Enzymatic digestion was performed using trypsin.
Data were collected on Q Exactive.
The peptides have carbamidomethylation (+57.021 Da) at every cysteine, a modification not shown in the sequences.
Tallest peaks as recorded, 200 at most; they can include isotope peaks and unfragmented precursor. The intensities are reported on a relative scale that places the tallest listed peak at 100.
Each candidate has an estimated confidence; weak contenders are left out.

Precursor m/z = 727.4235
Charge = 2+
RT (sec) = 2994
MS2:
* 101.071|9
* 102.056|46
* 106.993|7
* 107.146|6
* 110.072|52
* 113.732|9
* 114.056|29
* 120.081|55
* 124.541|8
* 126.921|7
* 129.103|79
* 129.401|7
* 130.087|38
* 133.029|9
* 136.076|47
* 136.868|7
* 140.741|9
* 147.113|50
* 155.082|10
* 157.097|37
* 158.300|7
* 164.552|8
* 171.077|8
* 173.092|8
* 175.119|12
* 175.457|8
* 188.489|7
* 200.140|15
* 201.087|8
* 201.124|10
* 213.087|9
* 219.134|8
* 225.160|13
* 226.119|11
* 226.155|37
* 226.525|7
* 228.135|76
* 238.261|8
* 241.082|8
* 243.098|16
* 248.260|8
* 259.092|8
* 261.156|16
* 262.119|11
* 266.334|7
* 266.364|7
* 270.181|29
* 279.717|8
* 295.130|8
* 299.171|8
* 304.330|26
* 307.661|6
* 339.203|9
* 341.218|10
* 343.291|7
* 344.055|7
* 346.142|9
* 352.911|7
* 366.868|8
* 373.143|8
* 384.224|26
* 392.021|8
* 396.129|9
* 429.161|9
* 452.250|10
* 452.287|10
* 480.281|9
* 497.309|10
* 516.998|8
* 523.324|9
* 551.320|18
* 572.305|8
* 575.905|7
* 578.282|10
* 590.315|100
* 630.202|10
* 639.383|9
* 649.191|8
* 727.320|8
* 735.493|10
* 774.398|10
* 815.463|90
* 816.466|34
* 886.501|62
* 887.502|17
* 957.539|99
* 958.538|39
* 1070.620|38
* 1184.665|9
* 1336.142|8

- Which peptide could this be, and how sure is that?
  GVLNLAAPKPSASTK - near certain, 99%

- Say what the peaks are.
  129.103 a2, 130.087 y1-NH3, 147.113 y1, 157.097 b2, 200.140 int(LN-CO), 226.155 int(PK), 228.135 int(LN), 270.181 b3, 299.171 int(NLA), 341.218 int(LNL), 384.224 b4, 480.281 b5-NH3, 497.309 b5, 551.320 b6-NH3, 572.305 y6-H2O, 590.315 y6, 639.383 b7, 815.463 y8, 816.466 y8+i, 886.501 y9, 887.502 y9+i, 957.539 y10, 958.538 y10+i, 1070.620 y11, 1184.665 y12

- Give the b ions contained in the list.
  b2, b3, b4, b5 and b7.

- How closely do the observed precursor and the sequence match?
  Expected m/z 727.4223; deviation +1.7 ppm.

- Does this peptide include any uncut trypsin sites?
  None.